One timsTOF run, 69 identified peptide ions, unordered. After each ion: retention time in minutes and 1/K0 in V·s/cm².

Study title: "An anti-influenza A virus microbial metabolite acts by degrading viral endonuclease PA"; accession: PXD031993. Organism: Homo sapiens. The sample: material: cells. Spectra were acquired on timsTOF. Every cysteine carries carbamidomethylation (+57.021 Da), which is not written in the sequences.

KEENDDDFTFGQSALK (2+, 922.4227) RT 38.6 min; 1/K0 = 1.115
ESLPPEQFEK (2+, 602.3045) RT 29.5 min; 1/K0 = 0.904
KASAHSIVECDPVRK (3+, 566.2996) RT 8.9 min; 1/K0 = 0.842
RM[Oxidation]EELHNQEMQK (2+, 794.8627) RT 7.0 min; 1/K0 = 1.029
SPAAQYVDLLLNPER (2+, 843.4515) RT 74.5 min; 1/K0 = 1.174
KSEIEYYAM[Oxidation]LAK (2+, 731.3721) RT 38.2 min; 1/K0 = 1.057
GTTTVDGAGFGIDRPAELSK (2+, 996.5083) RT 40.1 min; 1/K0 = 1.237
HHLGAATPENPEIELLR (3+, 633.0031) RT 40.1 min; 1/K0 = 0.838
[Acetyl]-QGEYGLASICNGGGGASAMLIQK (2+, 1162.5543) RT 65.5 min; 1/K0 = 1.301
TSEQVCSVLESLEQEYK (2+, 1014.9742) RT 75.6 min; 1/K0 = 1.167
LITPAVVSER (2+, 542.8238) RT 37.0 min; 1/K0 = 0.900
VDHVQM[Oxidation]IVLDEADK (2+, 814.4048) RT 34.1 min; 1/K0 = 1.049
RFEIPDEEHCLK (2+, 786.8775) RT 29.7 min; 1/K0 = 1.046
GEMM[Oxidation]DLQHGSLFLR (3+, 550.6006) RT 48.1 min; 1/K0 = 0.805
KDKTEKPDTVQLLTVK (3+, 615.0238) RT 24.8 min; 1/K0 = 0.862
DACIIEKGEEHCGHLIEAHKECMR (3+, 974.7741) RT 21.4 min; 1/K0 = 1.087
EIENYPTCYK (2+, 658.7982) RT 23.2 min; 1/K0 = 0.945
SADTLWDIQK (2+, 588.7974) RT 45.1 min; 1/K0 = 0.889
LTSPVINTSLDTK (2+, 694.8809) RT 40.9 min; 1/K0 = 0.992
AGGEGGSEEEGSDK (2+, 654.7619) RT 4.8 min; 1/K0 = 0.893
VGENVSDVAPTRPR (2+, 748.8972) RT 17.2 min; 1/K0 = 1.056
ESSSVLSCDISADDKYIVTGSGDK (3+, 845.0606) RT 47.5 min; 1/K0 = 0.954
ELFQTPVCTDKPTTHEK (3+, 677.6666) RT 26.3 min; 1/K0 = 0.895
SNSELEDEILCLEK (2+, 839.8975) RT 65.0 min; 1/K0 = 1.072
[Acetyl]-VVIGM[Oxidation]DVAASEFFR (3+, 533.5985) RT 59.4 min; 1/K0 = 0.827
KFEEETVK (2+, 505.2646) RT 8.2 min; 1/K0 = 0.838
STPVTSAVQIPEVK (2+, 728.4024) RT 46.5 min; 1/K0 = 1.022
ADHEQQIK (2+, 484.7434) RT 5.5 min; 1/K0 = 0.837
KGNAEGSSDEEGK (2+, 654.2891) RT 7.6 min; 1/K0 = 0.941
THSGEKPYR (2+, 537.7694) RT 3.3 min; 1/K0 = 0.840
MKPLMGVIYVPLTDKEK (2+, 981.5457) RT 58.6 min; 1/K0 = 1.239
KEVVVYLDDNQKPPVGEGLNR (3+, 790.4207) RT 38.0 min; 1/K0 = 0.960
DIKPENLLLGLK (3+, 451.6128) RT 65.9 min; 1/K0 = 0.768
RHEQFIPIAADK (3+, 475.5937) RT 25.2 min; 1/K0 = 0.818
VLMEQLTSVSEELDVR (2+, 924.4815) RT 72.0 min; 1/K0 = 1.149
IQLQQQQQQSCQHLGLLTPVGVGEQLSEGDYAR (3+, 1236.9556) RT 66.7 min; 1/K0 = 1.130
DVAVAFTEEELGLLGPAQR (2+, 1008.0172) RT 81.0 min; 1/K0 = 1.175
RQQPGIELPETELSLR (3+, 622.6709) RT 53.1 min; 1/K0 = 0.835
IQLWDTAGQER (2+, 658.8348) RT 41.2 min; 1/K0 = 0.958
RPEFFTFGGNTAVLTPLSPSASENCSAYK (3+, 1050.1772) RT 71.6 min; 1/K0 = 1.049
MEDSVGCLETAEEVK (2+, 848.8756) RT 37.8 min; 1/K0 = 1.100
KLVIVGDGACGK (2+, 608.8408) RT 19.9 min; 1/K0 = 0.943
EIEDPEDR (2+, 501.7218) RT 10.5 min; 1/K0 = 0.851
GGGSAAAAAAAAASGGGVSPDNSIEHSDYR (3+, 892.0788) RT 35.1 min; 1/K0 = 1.109
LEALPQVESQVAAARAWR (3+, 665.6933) RT 42.2 min; 1/K0 = 0.892
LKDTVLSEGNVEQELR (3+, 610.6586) RT 39.8 min; 1/K0 = 0.840
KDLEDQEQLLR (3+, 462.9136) RT 26.5 min; 1/K0 = 0.786
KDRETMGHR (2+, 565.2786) RT 0.3 min; 1/K0 = 0.860
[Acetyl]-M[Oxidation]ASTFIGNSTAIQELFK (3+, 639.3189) RT 74.3 min; 1/K0 = 0.822
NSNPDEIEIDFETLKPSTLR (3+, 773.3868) RT 66.2 min; 1/K0 = 1.009
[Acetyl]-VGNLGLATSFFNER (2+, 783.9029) RT 85.8 min; 1/K0 = 1.043
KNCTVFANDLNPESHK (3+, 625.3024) RT 23.8 min; 1/K0 = 0.916
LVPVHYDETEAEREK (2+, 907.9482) RT 18.7 min; 1/K0 = 1.177
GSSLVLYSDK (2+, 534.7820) RT 30.6 min; 1/K0 = 0.875
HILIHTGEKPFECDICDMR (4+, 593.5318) RT 38.3 min; 1/K0 = 0.921
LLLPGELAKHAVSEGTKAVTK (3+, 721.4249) RT 38.8 min; 1/K0 = 0.989
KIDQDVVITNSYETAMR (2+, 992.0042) RT 41.8 min; 1/K0 = 1.168
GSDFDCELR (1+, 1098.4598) RT 24.6 min; 1/K0 = 1.306
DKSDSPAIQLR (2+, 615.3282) RT 21.0 min; 1/K0 = 0.917
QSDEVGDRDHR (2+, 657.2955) RT 6.2 min; 1/K0 = 0.939
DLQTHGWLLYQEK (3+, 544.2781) RT 51.9 min; 1/K0 = 0.798
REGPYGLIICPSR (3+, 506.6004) RT 41.5 min; 1/K0 = 0.808
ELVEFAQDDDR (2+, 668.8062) RT 35.2 min; 1/K0 = 0.957
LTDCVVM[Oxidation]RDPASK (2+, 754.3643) RT 14.0 min; 1/K0 = 1.041
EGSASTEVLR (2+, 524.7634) RT 14.4 min; 1/K0 = 0.844
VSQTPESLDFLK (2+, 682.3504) RT 53.4 min; 1/K0 = 0.970
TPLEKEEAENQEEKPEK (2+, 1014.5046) RT 7.9 min; 1/K0 = 1.224
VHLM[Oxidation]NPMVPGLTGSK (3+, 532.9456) RT 41.7 min; 1/K0 = 0.787
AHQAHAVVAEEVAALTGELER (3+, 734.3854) RT 61.5 min; 1/K0 = 1.036